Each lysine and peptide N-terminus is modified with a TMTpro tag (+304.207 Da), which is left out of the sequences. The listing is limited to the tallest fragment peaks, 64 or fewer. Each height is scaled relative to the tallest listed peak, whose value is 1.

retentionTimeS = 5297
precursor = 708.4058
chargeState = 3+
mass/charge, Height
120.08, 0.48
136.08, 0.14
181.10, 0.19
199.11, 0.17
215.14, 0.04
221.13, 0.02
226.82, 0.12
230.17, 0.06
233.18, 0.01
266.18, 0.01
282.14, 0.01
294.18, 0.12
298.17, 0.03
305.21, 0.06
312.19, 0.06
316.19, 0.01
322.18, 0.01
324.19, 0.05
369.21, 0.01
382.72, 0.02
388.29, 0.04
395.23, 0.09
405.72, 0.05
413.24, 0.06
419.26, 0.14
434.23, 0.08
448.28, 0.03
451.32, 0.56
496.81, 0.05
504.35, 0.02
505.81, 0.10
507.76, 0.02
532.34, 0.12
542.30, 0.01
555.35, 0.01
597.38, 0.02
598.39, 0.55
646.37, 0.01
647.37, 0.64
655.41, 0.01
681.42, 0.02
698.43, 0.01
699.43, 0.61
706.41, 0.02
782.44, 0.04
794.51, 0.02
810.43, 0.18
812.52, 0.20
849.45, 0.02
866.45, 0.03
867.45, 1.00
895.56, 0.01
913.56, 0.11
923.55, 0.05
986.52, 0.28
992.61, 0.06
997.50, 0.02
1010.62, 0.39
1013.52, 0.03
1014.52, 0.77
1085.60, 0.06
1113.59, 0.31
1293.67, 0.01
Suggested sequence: NLDYGFVPTLTFK - 99%
Theoretical neutral mass: 2122.1960 Da
Precursor error: -0.2 ppm
Share of listed intensity explained: 90%
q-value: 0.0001
Protein match: Zinc-regulated TonB-dependent outer membrane receptor (Bd3370, Q6MI10)
Position in protein: 295-307
Measured neutral mass: 2122.196 Da
Order taken from the database: none
Fragment annotation:
120.08 F immonium
136.08 Y immonium
181.10 PT-H2O internal
199.11 PT internal
215.14 TL internal
294.18 PTL-H2O internal
298.17 VPT internal
305.21 intact tag
312.19 PTL internal
316.19 TLT internal
413.24 PTLT internal
419.26 b1
448.28 y5-H2O++
451.32 y1
496.81 y6-H2O++
504.35 a2
505.81 y6++
532.34 b2
555.35 y7++
598.39 y2
647.37 b3
681.42 y3-H2O
699.43 y3
782.44 a4
794.51 y4-H2O
810.43 b4
812.52 y4
849.45 b5-H2O
867.45 b5
895.56 y5-H2O
913.56 y5
986.52 a6
992.61 y6-H2O
997.50 b6-NH3
1010.62 y6
1014.52 b6
1085.60 a7
1113.59 b7
1293.67 b9-H2O

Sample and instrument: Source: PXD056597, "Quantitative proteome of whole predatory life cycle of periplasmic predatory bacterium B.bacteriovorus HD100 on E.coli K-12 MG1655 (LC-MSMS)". This one is from Bdellovibrio bacteriovorus HD100. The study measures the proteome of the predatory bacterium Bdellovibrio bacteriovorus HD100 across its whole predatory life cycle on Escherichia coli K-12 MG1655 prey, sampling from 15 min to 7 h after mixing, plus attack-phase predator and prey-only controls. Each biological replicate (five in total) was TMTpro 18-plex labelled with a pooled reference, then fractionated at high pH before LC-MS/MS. Recorded for this sample: strain: HD100 and K-12 MG1655; material: cell pellet; genotype: wild type; medium: Ca/HEPES buffer. The digestion used trypsin. MS used: Orbitrap Fusion Lumos.